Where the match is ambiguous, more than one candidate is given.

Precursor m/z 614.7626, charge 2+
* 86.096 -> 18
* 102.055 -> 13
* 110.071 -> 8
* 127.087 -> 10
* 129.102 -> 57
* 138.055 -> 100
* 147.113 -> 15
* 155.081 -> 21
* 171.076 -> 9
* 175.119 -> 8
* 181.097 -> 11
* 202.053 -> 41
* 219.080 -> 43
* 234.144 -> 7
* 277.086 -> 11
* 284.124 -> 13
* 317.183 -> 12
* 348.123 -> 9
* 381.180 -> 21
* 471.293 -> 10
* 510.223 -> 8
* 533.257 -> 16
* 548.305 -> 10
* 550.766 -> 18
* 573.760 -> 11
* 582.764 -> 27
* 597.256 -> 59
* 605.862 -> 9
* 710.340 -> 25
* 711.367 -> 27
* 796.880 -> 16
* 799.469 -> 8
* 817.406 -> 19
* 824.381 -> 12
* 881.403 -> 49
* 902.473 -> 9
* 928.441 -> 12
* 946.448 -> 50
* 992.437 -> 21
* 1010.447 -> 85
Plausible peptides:
* AM(ox)EGNISEM(ox)SK: 99%
PTMs: oxidation on M2 and oxidation on M9
Mass error: -0.4 ppm
Precursor neutral mass: 1227.511 Da
Order not shown by the fragments: A1-M2
Peak assignments: 1010.447: y9 | 597.256: y5 | 129.102: y1-18 | 946.448: y9-64 | 881.403: y8 | 219.080: b2 | 582.764: prec-64^2 | 710.340: y6 | 155.081: b2-64 | 992.437: y9-18 | 381.180: y3 | 817.406: y8-64 | 86.096: imm. L/I | 533.257: y5-64 | 147.113: y1 | 102.055: imm. E | 284.124: b3-64 | 824.381: y7 | 317.183: y3-64 | 277.086: int. M(ox)E | 348.123: b3 | 510.223: y4 | 234.144: y2

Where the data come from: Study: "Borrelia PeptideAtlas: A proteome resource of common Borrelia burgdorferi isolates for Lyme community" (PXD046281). The origin of the sample is Borreliella burgdorferi. Experimental condition: run type: fraction series; strain: B31-5A4; extract: total proteome, high pH reversed-phase fractionation; fraction: fraction 7.